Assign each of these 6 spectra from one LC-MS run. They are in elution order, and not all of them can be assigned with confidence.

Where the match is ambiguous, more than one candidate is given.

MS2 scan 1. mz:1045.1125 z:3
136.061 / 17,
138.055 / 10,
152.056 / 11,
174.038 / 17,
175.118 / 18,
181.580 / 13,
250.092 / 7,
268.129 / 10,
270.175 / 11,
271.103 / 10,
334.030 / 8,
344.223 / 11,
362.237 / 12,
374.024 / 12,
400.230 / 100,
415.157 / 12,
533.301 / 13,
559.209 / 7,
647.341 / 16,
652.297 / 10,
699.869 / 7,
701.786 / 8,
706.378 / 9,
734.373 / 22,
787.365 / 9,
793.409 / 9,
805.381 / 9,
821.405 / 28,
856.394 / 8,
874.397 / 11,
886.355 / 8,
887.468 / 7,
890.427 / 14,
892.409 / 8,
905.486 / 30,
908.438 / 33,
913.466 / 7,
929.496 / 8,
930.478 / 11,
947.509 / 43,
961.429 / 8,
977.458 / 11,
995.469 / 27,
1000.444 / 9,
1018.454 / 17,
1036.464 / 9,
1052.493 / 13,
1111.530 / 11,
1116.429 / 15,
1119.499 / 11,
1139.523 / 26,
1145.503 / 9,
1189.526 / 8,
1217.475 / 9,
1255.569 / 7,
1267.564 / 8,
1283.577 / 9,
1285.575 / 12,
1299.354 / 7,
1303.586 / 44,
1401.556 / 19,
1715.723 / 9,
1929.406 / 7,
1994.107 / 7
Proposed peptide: unknown

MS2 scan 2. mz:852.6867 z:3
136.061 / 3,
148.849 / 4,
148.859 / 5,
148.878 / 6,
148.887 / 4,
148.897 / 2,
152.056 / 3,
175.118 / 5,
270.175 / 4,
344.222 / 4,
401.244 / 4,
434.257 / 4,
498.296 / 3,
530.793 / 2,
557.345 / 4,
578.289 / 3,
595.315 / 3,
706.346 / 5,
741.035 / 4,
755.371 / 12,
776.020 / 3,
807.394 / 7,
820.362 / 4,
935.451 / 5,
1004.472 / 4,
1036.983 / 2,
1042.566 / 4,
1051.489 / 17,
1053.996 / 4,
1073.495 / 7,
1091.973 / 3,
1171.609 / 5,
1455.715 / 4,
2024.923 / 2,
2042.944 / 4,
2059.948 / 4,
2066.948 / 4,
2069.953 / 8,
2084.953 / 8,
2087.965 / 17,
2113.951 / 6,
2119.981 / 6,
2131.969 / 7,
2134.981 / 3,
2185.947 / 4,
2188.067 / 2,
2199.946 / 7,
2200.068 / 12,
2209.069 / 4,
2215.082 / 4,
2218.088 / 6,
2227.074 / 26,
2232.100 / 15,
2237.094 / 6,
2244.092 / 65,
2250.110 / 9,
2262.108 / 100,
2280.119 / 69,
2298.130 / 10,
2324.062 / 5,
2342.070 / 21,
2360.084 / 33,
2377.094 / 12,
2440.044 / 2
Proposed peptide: [TMTpro]-ERSRTGS[Phospho]ES[Phospho]S[Phospho]QTGASATSGR
Estimated probability: 0.40
Could also be: [TMTpro]-ERS[Phospho]RTGSES[Phospho]S[Phospho]QTGASATSGR (confidence 0.30); [TMTpro]-ERSRT[Phospho]GSES[Phospho]S[Phospho]QTGASATSGR (confidence 0.20)
Localization is not certain.
Annotation, taking the likeliest candidate:
136.061 / 3 (?),
148.849 / 4 (?),
148.859 / 5 (?),
148.878 / 6 (?),
148.887 / 4 (?),
148.897 / 2 (?),
152.056 / 3 (?),
175.118 / 5 (y1),
270.175 / 4 (?),
344.222 / 4 (?),
401.244 / 4 (?),
434.257 / 4 (b1),
498.296 / 3 (?),
530.793 / 2 (b7-H3PO4++),
557.345 / 4 (?),
578.289 / 3 (y6),
595.315 / 3 (b8-H3PO4++),
706.346 / 5 (y8),
741.035 / 4 (?),
755.371 / 12 (?),
776.020 / 3 (?),
807.394 / 7 (y9),
820.362 / 4 (?),
935.451 / 5 (y10),
1004.472 / 4 (y11-H3PO4),
1036.983 / 2 (?),
1042.566 / 4 (?),
1051.489 / 17 (?),
1053.996 / 4 (?),
1073.495 / 7 (?),
1091.973 / 3 (?),
1171.609 / 5 (?),
1455.715 / 4 (?),
2024.923 / 2 (?),
2042.944 / 4 (?),
2059.948 / 4 (?),
2066.948 / 4 (?),
2069.953 / 8 (?),
2084.953 / 8 (?),
2087.965 / 17 (?),
2113.951 / 6 (?),
2119.981 / 6 (?),
2131.969 / 7 (?),
2134.981 / 3 (?),
2185.947 / 4 (?),
2188.067 / 2 (?),
2199.946 / 7 (?),
2200.068 / 12 (?),
2209.069 / 4 (?),
2215.082 / 4 (?),
2218.088 / 6 (?),
2227.074 / 26 (?),
2232.100 / 15 (?),
2237.094 / 6 (?),
2244.092 / 65 (?),
2250.110 / 9 (?),
2262.108 / 100 (?),
2280.119 / 69 (?),
2298.130 / 10 (?),
2324.062 / 5 (?),
2342.070 / 21 (?),
2360.084 / 33 (?),
2377.094 / 12 (?),
2440.044 / 2 (?)

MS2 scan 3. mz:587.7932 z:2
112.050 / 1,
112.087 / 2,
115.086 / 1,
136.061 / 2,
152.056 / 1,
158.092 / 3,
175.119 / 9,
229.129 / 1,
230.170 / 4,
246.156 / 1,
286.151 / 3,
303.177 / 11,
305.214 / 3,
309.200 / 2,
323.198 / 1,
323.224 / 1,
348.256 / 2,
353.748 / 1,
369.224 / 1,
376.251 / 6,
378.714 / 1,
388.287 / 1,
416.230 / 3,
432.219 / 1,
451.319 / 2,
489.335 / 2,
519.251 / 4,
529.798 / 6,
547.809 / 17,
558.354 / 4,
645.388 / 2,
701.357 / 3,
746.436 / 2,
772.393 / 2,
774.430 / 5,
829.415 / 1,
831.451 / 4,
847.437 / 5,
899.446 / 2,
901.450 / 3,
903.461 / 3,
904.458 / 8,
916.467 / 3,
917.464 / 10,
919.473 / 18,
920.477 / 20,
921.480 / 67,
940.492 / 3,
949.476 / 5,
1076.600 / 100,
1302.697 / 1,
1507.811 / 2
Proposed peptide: [TMTpro]-AIS[Phospho]SEGAR
Estimated probability: 0.98
Mods: a TMTpro tag on the N-terminus and phosphorylation on S3
Theoretical neutral mass: 1173.5716 Da
Bonds covered: 7 of 7
Annotation:
112.050 / 1 (?),
112.087 / 2 (imm(R-NH3)),
115.086 / 1 (?),
136.061 / 2 (?),
152.056 / 1 (?),
158.092 / 3 (y1-NH3),
175.119 / 9 (y1),
229.129 / 1 (y2-NH3),
230.170 / 4 (?),
246.156 / 1 (y2),
286.151 / 3 (y3-NH3),
303.177 / 11 (y3),
305.214 / 3 (cleaved tag),
309.200 / 2 (?),
323.198 / 1 (?),
323.224 / 1 (?),
348.256 / 2 (a1),
353.748 / 1 (?),
369.224 / 1 (?),
376.251 / 6 (b1),
378.714 / 1 (?),
388.287 / 1 (?),
416.230 / 3 (?),
432.219 / 1 (y4),
451.319 / 2 (?),
489.335 / 2 (b2),
519.251 / 4 (y5),
529.798 / 6 (?),
547.809 / 17 (?),
558.354 / 4 (b3-H3PO4),
645.388 / 2 (b4-H3PO4),
701.357 / 3 (y7-H3PO4),
746.436 / 2 (?),
772.393 / 2 (?),
774.430 / 5 (b5-H3PO4),
829.415 / 1 (?),
831.451 / 4 (b6-H3PO4),
847.437 / 5 (?),
899.446 / 2 (?),
901.450 / 3 (?),
903.461 / 3 (?),
904.458 / 8 (?),
916.467 / 3 (?),
917.464 / 10 (?),
919.473 / 18 (?),
920.477 / 20 (?),
921.480 / 67 (?),
940.492 / 3 (?),
949.476 / 5 (?),
1076.600 / 100 (?),
1302.697 / 1 (?),
1507.811 / 2 (?)

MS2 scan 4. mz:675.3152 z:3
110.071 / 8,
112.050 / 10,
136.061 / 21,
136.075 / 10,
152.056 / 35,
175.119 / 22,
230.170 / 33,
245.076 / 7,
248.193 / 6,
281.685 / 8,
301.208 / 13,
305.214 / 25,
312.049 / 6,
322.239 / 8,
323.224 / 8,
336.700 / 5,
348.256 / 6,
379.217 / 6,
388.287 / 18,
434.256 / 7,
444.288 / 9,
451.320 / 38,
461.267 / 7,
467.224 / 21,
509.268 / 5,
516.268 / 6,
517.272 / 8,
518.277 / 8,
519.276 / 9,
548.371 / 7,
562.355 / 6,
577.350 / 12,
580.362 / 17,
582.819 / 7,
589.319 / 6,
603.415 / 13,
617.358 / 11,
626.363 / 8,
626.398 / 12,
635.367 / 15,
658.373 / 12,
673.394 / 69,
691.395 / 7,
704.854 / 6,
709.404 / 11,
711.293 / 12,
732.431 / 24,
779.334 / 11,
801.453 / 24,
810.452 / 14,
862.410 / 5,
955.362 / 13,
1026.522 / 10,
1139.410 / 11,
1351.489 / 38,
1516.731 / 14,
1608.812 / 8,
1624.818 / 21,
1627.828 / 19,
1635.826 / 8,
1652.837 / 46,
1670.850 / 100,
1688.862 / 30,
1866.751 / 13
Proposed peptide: [TMTpro]-TRTS[Phospho]S[Phospho]SETEEK[TMTpro] picked at isotope +1
Estimated probability: 0.45
Could also be: [TMTpro]-TRT[Phospho]SS[Phospho]SETEEK[TMTpro] picked at isotope +1 (confidence 0.15); [TMTpro]-T[Phospho]RTSS[Phospho]SETEEK[TMTpro] picked at isotope +1 (confidence 0.10); [TMTpro]-TRTS[Phospho]SS[Phospho]ETEEK[TMTpro] picked at isotope +1 (confidence 0.05)
Localization is not certain.
Annotation, taking the likeliest candidate:
110.071 / 8 (?),
112.050 / 10 (?),
136.061 / 21 (?),
136.075 / 10 (?),
152.056 / 35 (?),
175.119 / 22 (?),
230.170 / 33 (?),
245.076 / 7 (?),
248.193 / 6 (?),
281.685 / 8 (b2++),
301.208 / 13 (?),
305.214 / 25 (cleaved tag),
312.049 / 6 (?),
322.239 / 8 (?),
323.224 / 8 (?),
336.700 / 5 (?),
348.256 / 6 (?),
379.217 / 6 (?),
388.287 / 18 (?),
434.256 / 7 (?),
444.288 / 9 (?),
451.320 / 38 (y1),
461.267 / 7 (?),
467.224 / 21 (?),
509.268 / 5 (?),
516.268 / 6 (?),
517.272 / 8 (?),
518.277 / 8 (?),
519.276 / 9 (?),
548.371 / 7 (?),
562.355 / 6 (y2-H2O),
577.350 / 12 (?),
580.362 / 17 (y2),
582.819 / 7 (?),
589.319 / 6 (?),
603.415 / 13 (?),
617.358 / 11 (?),
626.363 / 8 (?),
626.398 / 12 (?),
635.367 / 15 (?),
658.373 / 12 (?),
673.394 / 69 (?),
691.395 / 7 (y3-H2O),
704.854 / 6 (?),
709.404 / 11 (y3),
711.293 / 12 (?),
732.431 / 24 (b4-H3PO4),
779.334 / 11 (?),
801.453 / 24 (?),
810.452 / 14 (y4),
862.410 / 5 (?),
955.362 / 13 (?),
1026.522 / 10 (y6),
1139.410 / 11 (?),
1351.489 / 38 (?),
1516.731 / 14 (?),
1608.812 / 8 (?),
1624.818 / 21 (?),
1627.828 / 19 (?),
1635.826 / 8 (?),
1652.837 / 46 (?),
1670.850 / 100 (?),
1688.862 / 30 (?),
1866.751 / 13 (?)

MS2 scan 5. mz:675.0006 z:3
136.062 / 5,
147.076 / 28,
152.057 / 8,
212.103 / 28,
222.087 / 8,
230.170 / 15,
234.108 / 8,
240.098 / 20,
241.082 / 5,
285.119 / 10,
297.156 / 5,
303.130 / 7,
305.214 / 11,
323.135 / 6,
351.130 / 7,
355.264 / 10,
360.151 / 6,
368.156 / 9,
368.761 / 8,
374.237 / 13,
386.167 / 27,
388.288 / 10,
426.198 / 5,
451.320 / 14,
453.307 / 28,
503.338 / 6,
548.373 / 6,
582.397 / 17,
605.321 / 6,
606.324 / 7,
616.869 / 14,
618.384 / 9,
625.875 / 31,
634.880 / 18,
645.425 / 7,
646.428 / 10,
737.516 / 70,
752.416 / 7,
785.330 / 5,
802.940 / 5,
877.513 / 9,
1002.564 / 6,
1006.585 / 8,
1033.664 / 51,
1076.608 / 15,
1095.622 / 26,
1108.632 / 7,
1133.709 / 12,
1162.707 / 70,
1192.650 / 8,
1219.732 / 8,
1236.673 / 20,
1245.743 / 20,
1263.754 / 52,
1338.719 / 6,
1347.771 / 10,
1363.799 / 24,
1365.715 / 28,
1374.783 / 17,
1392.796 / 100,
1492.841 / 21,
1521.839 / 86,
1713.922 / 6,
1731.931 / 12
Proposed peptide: [TMTpro]-K[TMTpro]PAQETEETS[Phospho]SQ
Estimated probability: 0.60
Could also be: [TMTpro]-K[TMTpro]PAQETEET[Phospho]SSQ (confidence 0.30); [TMTpro]-K[TMTpro]PAQET[Phospho]EETSSQ (confidence 0.05)
Localization is not certain.
Annotation, taking the likeliest candidate:
136.062 / 5 (?),
147.076 / 28 (y1),
152.057 / 8 (?),
212.103 / 28 (?),
222.087 / 8 (?),
230.170 / 15 (?),
234.108 / 8 (y2),
240.098 / 20 (?),
241.082 / 5 (?),
285.119 / 10 (?),
297.156 / 5 (int PAQ),
303.130 / 7 (y3-H3PO4),
305.214 / 11 (cleaved tag),
323.135 / 6 (?),
351.130 / 7 (?),
355.264 / 10 (?),
360.151 / 6 (?),
368.156 / 9 (?),
368.761 / 8 (?),
374.237 / 13 (?),
386.167 / 27 (?),
388.288 / 10 (?),
426.198 / 5 (int PAQE),
451.320 / 14 (?),
453.307 / 28 (b3++),
503.338 / 6 (?),
548.373 / 6 (?),
582.397 / 17 (?),
605.321 / 6 (?),
606.324 / 7 (?),
616.869 / 14 (?),
618.384 / 9 (?),
625.875 / 31 (?),
634.880 / 18 (?),
645.425 / 7 (?),
646.428 / 10 (?),
737.516 / 70 (b1),
752.416 / 7 (b8-H2O++),
785.330 / 5 (?),
802.940 / 5 (b9-H2O++),
877.513 / 9 (?),
1002.564 / 6 (?),
1006.585 / 8 (?),
1033.664 / 51 (b4),
1076.608 / 15 (?),
1095.622 / 26 (?),
1108.632 / 7 (?),
1133.709 / 12 (?),
1162.707 / 70 (b5),
1192.650 / 8 (?),
1219.732 / 8 (?),
1236.673 / 20 (?),
1245.743 / 20 (b6-H2O),
1263.754 / 52 (b6),
1338.719 / 6 (?),
1347.771 / 10 (?),
1363.799 / 24 (?),
1365.715 / 28 (?),
1374.783 / 17 (b7-H2O),
1392.796 / 100 (b7),
1492.841 / 21 (?),
1521.839 / 86 (b8),
1713.922 / 6 (?),
1731.931 / 12 (?)

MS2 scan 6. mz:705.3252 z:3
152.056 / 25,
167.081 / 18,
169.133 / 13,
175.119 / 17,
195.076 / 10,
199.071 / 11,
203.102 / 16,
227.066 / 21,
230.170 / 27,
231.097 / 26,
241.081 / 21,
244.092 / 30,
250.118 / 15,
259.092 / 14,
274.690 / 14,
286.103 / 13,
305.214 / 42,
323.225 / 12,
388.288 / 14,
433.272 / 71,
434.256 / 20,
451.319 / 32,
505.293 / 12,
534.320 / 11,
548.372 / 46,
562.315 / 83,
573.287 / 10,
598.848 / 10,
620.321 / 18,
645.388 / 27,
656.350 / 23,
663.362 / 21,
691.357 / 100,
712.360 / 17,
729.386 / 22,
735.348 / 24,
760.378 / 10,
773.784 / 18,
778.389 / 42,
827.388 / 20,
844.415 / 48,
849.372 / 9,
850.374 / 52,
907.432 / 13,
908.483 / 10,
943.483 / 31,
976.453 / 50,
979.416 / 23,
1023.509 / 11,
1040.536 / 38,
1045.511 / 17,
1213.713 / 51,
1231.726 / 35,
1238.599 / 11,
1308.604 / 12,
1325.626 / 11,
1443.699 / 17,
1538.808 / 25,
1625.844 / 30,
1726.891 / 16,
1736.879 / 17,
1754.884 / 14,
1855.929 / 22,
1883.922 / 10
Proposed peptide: [TMTpro]-QEESES[Phospho]PVDRPLTEN
Estimated probability: 0.99
Mods: a TMTpro tag on the N-terminus and phosphorylation on S6
Theoretical neutral mass: 2112.9537 Da
Bonds covered: 10 of 14
Cleavage: one end was not made by the enzyme
Annotation:
152.056 / 25 (?),
167.081 / 18 (?),
169.133 / 13 (?),
175.119 / 17 (?),
195.076 / 10 (?),
199.071 / 11 (?),
203.102 / 16 (int TE-CO),
227.066 / 21 (?),
230.170 / 27 (?),
231.097 / 26 (int TE),
241.081 / 21 (int EE-H2O),
244.092 / 30 (y2-H2O),
250.118 / 15 (?),
259.092 / 14 (int EE),
274.690 / 14 (?),
286.103 / 13 (?),
305.214 / 42 (cleaved tag),
323.225 / 12 (?),
388.288 / 14 (?),
433.272 / 71 (b1),
434.256 / 20 (?),
451.319 / 32 (?),
505.293 / 12 (?),
534.320 / 11 (a2),
548.372 / 46 (?),
562.315 / 83 (b2),
573.287 / 10 (y5),
598.848 / 10 (?),
620.321 / 18 (?),
645.388 / 27 (?),
656.350 / 23 (?),
663.362 / 21 (a3),
691.357 / 100 (b3),
712.360 / 17 (y6-NH3),
729.386 / 22 (y6),
735.348 / 24 (?),
760.378 / 10 (b4-H2O),
773.784 / 18 (?),
778.389 / 42 (b4),
827.388 / 20 (y7-NH3),
844.415 / 48 (y7),
849.372 / 9 (?),
850.374 / 52 (?),
907.432 / 13 (b5),
908.483 / 10 (?),
943.483 / 31 (y8),
976.453 / 50 (b6-H3PO4),
979.416 / 23 (?),
1023.509 / 11 (y9-NH3),
1040.536 / 38 (y9),
1045.511 / 17 (?),
1213.713 / 51 (?),
1231.726 / 35 (?),
1238.599 / 11 (y11-H3PO4),
1308.604 / 12 (?),
1325.626 / 11 (y12-H3PO4),
1443.699 / 17 (b10-H3PO4),
1538.808 / 25 (?),
1625.844 / 30 (?),
1726.891 / 16 (?),
1736.879 / 17 (?),
1754.884 / 14 (b13-H3PO4),
1855.929 / 22 (?),
1883.922 / 10 (b14-H3PO4)

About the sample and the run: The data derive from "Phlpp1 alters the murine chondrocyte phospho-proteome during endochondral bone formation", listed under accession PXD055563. Source species: Mus musculus. Sample details: material: chondrocytes; extract: phosphopeptide enriched (Fe-NTA); fraction: 08. The peptides come from proteins digested with trypsin. MS instrument: Orbitrap Fusion Lumos.